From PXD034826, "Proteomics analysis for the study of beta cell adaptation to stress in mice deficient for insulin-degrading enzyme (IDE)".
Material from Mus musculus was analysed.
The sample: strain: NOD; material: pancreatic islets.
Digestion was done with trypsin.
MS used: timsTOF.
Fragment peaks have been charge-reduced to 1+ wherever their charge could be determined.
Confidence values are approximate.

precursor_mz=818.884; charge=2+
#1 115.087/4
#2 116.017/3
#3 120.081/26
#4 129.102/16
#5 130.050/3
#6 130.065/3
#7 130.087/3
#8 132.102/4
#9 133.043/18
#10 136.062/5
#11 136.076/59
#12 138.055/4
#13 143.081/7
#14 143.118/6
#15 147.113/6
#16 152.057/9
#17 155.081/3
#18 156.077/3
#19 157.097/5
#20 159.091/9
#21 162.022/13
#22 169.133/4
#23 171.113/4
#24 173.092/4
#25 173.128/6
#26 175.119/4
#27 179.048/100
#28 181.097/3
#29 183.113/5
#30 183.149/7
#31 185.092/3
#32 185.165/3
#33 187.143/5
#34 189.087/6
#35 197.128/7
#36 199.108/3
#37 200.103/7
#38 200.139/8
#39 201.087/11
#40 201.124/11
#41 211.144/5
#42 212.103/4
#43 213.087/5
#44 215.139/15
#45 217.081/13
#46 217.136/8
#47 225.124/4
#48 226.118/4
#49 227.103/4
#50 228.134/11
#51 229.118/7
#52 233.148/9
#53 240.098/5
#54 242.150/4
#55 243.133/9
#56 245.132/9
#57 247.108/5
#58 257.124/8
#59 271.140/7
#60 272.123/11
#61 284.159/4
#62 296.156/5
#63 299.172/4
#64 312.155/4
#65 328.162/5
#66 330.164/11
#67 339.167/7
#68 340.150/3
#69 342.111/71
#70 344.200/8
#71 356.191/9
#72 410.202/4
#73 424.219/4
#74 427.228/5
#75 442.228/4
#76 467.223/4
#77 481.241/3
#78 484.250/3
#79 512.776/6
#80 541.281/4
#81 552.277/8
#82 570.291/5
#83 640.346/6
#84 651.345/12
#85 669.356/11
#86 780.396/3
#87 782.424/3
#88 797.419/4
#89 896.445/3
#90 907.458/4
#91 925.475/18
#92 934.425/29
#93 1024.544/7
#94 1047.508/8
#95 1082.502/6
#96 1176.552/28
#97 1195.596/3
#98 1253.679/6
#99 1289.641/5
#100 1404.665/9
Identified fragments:
179.048 → y1 +C(cam)
342.111 → y2 +Y
243.133 → b2 +EL
442.228 → b4 +AQ
570.291 → b5 +Q
669.356 → b6 +V
797.419 → b7 +Q
925.475 → b8 +Q
1024.544 → b9 +V
225.124 → b2-H2O
296.156 → b3-H2O
424.219 → b4-H2O
552.277 → b5-H2O
651.345 → b6-H2O
780.396 → b7-NH3
907.458 → b8-H2O
215.139 → a2
242.150 → VAA internal
272.123 → AAE internal
299.172 → QVA internal
328.162 → AQQ internal
356.191 → QQV internal
427.228 → AQQV internal
484.250 → QQVQ internal
133.043 → immonium C(cam)
136.076 → immonium Y
Assignment: ELAQQVQQVAAEYC(cam)
Assignment confidence: 99%
Theoretical neutral mass: 1635.7563 Da | Share of listed intensity explained: 44% | Protein: Probable ATP-dependent RNA helicase DDX5 (Ddx5, Q61656) | Protein's organism: Mus musculus | Neutral mass: 1635.753 Da | Residues whose order the peaks leave open: E1-L2, A3-Q4, A10-E12